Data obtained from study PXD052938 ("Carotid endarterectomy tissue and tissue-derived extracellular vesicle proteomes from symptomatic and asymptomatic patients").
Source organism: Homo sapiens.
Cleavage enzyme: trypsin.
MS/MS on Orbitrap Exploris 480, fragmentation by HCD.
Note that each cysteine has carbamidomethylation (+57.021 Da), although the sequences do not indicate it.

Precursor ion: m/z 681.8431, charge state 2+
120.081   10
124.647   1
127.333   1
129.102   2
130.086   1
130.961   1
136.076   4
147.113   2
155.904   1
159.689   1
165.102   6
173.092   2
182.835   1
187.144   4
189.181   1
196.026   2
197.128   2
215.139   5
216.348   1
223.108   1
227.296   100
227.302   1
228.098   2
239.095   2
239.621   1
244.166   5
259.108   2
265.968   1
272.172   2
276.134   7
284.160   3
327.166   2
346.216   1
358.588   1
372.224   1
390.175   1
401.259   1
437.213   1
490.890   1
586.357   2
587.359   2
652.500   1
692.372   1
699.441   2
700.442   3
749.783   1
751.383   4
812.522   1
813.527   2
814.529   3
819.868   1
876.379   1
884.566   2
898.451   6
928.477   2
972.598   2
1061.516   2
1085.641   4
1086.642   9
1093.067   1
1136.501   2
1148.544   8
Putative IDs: {"LTSYFSIESSTK": "fairly high"}
Modified residues: none
Elemental formula: C61H95N13O22
Calculated monoisotopic mass: 1361.6715 Da
Precursor error: +0.1 ppm
Bond coverage: 5 of 11
Source protein: Apolipoprotein B-100 (APOB, P04114)
Cleavage: one end was not made by the enzyme
Fragment annotation:
| m/z | ion |
|---|---|
| 120.081 | F immonium |
| 129.102 | y1-H2O |
| 130.086 | y1-NH3 |
| 136.076 | Y immonium |
| 147.113 | y1 |
| 187.144 | a2 |
| 197.128 | b2-H2O |
| 215.139 | b2 |
| 284.160 | b3-H2O |
| 751.383 | y7 |
| 898.451 | y8 |
| 1061.516 | y9 |
| 1148.544 | y10 |